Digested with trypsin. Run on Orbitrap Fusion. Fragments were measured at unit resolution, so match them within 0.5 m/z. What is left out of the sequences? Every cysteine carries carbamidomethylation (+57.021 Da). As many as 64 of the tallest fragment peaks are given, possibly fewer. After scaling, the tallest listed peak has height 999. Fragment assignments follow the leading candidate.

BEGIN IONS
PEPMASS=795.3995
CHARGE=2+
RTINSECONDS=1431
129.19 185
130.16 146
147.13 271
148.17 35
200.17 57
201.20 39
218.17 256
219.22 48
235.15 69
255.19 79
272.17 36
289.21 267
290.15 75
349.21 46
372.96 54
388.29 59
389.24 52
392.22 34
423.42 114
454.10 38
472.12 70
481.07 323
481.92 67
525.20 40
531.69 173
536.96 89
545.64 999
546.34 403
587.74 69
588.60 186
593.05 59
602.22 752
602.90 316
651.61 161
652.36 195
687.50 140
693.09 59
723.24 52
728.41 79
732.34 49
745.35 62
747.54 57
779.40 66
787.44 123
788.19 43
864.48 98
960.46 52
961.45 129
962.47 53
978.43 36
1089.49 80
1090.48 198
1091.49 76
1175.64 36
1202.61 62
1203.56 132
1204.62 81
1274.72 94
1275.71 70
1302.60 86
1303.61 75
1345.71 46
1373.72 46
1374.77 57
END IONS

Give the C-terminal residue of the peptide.
K, lysine.

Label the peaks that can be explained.
mz,ion
147.13,y1
218.17,y2
289.21,y3
388.29,y4
745.35,y7
423.42,b7^2+
960.46,b8
481.07,b8^2+
1089.49,b9
545.64,b9^2+
1202.61,b10
602.22,b10^2+
651.61,b11^2+
200.17,y2-H2O
272.17,y3-NH3
728.41,y7-NH3
129.19,a1 or y1-H2O

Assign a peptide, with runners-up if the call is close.
  RTYHGETDELVAAK	0.99

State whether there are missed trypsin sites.
The enzyme failed to cut after R1, giving a count of 1.